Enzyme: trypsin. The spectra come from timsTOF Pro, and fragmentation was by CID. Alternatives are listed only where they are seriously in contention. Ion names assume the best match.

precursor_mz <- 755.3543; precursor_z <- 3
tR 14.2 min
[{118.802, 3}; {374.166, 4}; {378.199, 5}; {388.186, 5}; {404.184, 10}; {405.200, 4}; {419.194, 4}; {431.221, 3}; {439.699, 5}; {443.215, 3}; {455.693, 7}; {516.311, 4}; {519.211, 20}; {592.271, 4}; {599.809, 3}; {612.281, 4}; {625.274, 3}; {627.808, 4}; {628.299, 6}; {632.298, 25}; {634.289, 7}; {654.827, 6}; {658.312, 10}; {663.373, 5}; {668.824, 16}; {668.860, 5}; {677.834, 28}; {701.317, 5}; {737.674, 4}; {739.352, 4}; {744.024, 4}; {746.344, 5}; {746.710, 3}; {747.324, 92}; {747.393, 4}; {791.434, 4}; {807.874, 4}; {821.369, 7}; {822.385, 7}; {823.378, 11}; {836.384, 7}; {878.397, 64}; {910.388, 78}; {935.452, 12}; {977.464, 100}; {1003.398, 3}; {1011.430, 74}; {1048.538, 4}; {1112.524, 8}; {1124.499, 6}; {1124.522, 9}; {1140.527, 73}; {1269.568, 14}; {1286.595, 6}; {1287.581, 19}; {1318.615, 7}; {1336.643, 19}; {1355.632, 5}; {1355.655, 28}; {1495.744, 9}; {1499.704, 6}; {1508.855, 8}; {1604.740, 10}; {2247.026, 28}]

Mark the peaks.
404.184 [y(4)] | 519.211 [y(5)] | 632.298 [y(6)] | 747.324 [y(7)] | 374.166 [y(7)^2] | 910.388 [y(8)] | 455.693 [y(8)^2] | 1011.430 [y(9)] | 1124.522 [y(10)] | 1287.581 [y(11)] | 658.312 [b(6)] | 821.369 [b(7)] | 878.397 [b(8)] | 439.699 [b(8)^2] | 977.464 [b(9)] | 1140.527 [b(10)] | 677.834 [b(12)^2] | 1269.568 [y(11)-H2O] | 823.378 [y(15)-H2O^2] | 1336.643 [b(12)-H2O] | 668.824 [b(12)-H2O^2] | 1499.704 [b(13)-H2O] | 807.874 [b(14)-H2O^2] | 378.199 [int(YLT)]

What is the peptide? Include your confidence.
#1 RTVDEGYGVYLTYN[Deamidated]LDGGDR	very strong, 99%